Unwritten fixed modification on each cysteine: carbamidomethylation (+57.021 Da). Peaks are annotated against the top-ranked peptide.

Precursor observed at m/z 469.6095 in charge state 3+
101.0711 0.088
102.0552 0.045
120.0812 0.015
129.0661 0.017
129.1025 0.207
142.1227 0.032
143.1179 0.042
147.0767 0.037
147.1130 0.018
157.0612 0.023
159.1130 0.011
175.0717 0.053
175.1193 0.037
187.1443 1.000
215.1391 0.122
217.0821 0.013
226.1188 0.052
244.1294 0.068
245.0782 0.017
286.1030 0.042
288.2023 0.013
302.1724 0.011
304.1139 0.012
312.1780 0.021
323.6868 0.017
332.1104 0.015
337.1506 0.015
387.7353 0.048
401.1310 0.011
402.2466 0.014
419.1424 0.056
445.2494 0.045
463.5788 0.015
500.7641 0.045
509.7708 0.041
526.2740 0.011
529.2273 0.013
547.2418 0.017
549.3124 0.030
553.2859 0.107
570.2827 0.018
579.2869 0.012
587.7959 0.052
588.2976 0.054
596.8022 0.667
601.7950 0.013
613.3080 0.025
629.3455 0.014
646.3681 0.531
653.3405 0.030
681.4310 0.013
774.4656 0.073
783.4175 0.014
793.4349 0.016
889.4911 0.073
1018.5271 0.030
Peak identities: y1 +R 175.1193, y2 +H 312.1780, y4 +VD 526.2740, y5 +S 613.3080, y7 +GI 783.4175, b7 681.4310
ID: KLAPTIGISVDHR
Reliability: fairly high
Other possibilities: none
Chemical formula: C62H107N19O18
Calculated monoisotopic mass: 1405.8041 Da
Mass error: +1.8 ppm
Bonds covered: 6 of 12
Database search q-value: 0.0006
Measured neutral mass: 1405.807 Da
Order not shown by the fragments: K1-I6, V10-D11
Probable co-eluting peptide: TISSEDKPFNLR, 3+, precursor 469.58. Ions: b2 215.1391, y2 288.2023, b3 302.1724, y3 402.2466, y4 549.3124, y5 646.3681, y6 774.4656, y7 889.4911, y8 1018.5271

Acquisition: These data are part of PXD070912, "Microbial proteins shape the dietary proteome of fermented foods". Experimental condition: material: tempeh; extract: SDS lysate, S-Trap tryptic peptides. Protease for the digest: trypsin. Acquired on Orbitrap Exploris 480 with HCD.